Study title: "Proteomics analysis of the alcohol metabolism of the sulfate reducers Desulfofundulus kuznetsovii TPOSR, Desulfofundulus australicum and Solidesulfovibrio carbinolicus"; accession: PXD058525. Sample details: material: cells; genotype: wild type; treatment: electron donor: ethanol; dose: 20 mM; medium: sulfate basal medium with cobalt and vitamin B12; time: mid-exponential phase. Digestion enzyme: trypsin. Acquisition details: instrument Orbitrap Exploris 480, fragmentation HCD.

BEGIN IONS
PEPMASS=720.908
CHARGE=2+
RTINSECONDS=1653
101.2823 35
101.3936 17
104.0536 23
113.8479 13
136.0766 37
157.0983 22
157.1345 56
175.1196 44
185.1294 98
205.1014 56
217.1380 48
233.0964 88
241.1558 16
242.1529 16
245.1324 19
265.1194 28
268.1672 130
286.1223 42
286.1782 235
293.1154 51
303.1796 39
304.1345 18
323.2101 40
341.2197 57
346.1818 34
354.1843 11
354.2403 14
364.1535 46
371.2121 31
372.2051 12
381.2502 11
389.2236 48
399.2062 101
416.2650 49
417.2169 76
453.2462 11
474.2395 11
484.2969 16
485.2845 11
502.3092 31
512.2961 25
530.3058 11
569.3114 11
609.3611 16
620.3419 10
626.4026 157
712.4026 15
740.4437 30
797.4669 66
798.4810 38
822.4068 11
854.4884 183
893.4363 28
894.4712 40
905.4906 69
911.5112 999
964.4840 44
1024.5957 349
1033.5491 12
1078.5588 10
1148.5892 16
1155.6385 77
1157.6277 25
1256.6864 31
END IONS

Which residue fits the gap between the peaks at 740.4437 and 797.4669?
The peaks are 57.0232 apart, matching glycine (G) with residue mass 57.0215.

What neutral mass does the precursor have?
1439.801 Da, found by subtracting 1.00728 from the m/z and multiplying the difference by 2.

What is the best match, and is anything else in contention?
LATMIGGGNPILQR (near certain, 99%)

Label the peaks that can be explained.
175.1196: y1 | 303.1796: y2 | 416.2650: y3 | 626.4026: y5 | 740.4437: y6 | 797.4669: y7 | 854.4884: y8 | 911.5112: y9 | 1024.5957: y10 | 1155.6385: y11 | 1256.6864: y12 | 185.1294: b2 | 286.1782: b3 | 417.2169: b4 | 530.3058: b5 | 268.1672: b3-H2O | 399.2062: b4-H2O | 512.2961: b5-H2O | 569.3114: b6-H2O | 157.1345: a2 | 389.2236: a4 | 502.3092: a5 | 205.1014: TM-CO internal | 217.1380: MI-CO internal | 233.0964: TM internal | 242.1529: LQ internal | 245.1324: MI internal | 286.1223: ATM-H2O internal | 304.1345: ATM internal | 346.1818: TMI internal | 104.0536: imm M
Another precursor seems to contribute: YEAIAAEADAAFAK, charge 2, m/z 720.86; its peaks: 293.1154: b2 | 364.1535: b3 | 822.4068: y8 | 893.4363: y9 | 964.4840: y10